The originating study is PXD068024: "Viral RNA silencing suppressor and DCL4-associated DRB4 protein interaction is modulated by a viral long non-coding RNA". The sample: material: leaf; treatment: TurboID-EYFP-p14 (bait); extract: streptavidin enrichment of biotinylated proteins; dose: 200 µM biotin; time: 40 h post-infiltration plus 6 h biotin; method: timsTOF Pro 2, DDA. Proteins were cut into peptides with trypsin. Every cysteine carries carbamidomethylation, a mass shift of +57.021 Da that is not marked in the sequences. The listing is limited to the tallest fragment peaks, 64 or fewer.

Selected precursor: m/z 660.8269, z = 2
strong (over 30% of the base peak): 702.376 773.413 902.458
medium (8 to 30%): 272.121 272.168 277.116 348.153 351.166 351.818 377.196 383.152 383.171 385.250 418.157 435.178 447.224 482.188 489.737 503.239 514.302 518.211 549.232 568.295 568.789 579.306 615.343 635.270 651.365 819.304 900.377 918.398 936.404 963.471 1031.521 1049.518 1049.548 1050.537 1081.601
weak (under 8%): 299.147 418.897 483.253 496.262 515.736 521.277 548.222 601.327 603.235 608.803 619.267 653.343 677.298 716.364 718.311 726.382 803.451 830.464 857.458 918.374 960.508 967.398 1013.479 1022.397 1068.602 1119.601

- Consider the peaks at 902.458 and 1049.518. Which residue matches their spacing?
  Taking the difference yields 147.060, in agreement with phenylalanine (F), residue mass 147.068.

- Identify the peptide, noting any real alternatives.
  N[+0.9840]GVFEASTELPR (almost certain, 98%)

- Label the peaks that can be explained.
  272.168 is y2 +PR, 385.250 is y3 +L, 514.302 is y4 +E, 615.343 is y5 +T, 702.376 is y6 +S, 773.413 is y7 +A, 902.458 is y8 +E, 1049.518 is y9 +F, 272.121 is b3 +N[+0.9840]GV, 619.267 is b6 +FEA, 936.404 is b9 +STE, 1031.521 is y9-H2O, 918.374 is b9-H2O, 277.116 is int FE, 348.153 is int FEA, 447.224 is int VFEA

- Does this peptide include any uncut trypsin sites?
  Zero missed sites.

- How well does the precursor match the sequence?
  Error in ppm: +2.6 (calculated m/z 660.8251).